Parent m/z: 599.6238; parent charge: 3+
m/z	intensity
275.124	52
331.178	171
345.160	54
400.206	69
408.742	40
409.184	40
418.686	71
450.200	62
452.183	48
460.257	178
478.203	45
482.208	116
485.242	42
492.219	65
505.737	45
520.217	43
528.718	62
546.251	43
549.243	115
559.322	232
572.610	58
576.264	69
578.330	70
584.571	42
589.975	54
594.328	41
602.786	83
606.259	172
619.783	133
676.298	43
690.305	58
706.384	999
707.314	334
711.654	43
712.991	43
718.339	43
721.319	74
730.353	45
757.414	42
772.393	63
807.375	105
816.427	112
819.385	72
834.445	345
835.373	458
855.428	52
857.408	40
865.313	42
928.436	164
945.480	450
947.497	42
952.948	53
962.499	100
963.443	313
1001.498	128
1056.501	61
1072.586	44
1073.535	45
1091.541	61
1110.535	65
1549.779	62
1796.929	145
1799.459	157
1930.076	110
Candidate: RTSM(+15.99)GGTQQQFVEGVR (confidence 99%)
Mods: oxidation on M4 | Chemical formula: C73H121N25O26S | Mass error: -7.8 ppm | Bonds covered: 9 of 15 | Taxon: Homo sapiens | Precursor neutral mass: 1795.850 Da
Assignments:
- 460.257: y4
- 559.322: y5
- 706.384: y6
- 834.445: y7
- 962.499: y8
- 492.219: b4
- 549.243: b5
- 275.124: b5 2+
- 606.259: b6
- 707.314: b7
- 835.373: b8
- 963.443: b9
- 546.251: b10 2+
- 619.783: b11 2+
- 816.427: y7-H2O
- 945.480: y8-NH3
- 1073.535: y9-NH3
- 718.339: y13-NH3 2+
- 345.160: b7-H2O 2+
- 409.184: b8-H2O 2+
- 807.375: a8

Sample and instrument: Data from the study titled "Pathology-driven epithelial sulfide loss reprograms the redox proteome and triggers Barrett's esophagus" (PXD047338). Sample from Homo sapiens. Recorded for this sample: material: esophageal biopsy. Digestion was done with trypsin. The mass spectrometer used for acquisition was timsTOF Pro 2.